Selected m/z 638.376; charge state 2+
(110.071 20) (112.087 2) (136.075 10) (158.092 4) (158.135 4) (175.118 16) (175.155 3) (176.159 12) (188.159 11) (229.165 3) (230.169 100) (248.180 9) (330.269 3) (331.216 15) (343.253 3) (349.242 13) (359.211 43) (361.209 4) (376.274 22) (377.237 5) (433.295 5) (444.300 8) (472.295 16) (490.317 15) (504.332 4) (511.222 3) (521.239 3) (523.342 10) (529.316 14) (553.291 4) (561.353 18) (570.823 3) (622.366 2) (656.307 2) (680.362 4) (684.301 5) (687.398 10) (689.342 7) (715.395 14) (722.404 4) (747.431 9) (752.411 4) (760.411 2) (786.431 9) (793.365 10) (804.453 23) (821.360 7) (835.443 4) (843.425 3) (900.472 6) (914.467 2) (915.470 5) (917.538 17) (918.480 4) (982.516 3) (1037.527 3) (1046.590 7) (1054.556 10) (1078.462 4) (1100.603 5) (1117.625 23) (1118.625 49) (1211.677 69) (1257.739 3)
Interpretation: [TMT6plex]-EIGWANK[TMT6plex]
Match probability: 0.99
Next best: none in contention
Molecular formula: C53[13C]8H96N12[15N]2O15
Theoretical neutral mass: 1274.7389 Da
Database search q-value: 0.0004
Protein: Integrin beta (NEMVEDRAFT_v1g80868, A7RGD5)
Species: Nematostella vectensis
Precursor neutral mass: 1274.737 Da
Fragment ions:
whole tag: 230.169
a1: 331.216
b1: 359.211
y1: 376.274
a2: 444.300
b2: 472.295
y2: 490.317
b3: 529.316
y3: 561.353
a4: 687.398
b4: 715.395
y4: 747.431
b5: 786.431
y5: 804.453
b6: 900.472
y6: 917.538

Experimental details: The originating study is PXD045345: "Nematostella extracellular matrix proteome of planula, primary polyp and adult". Sample from Nematostella vectensis. Conditions of this sample: material: decellularized mesoglea (extracellular matrix). Enzyme: trypsin. The spectra were recorded on Q Exactive.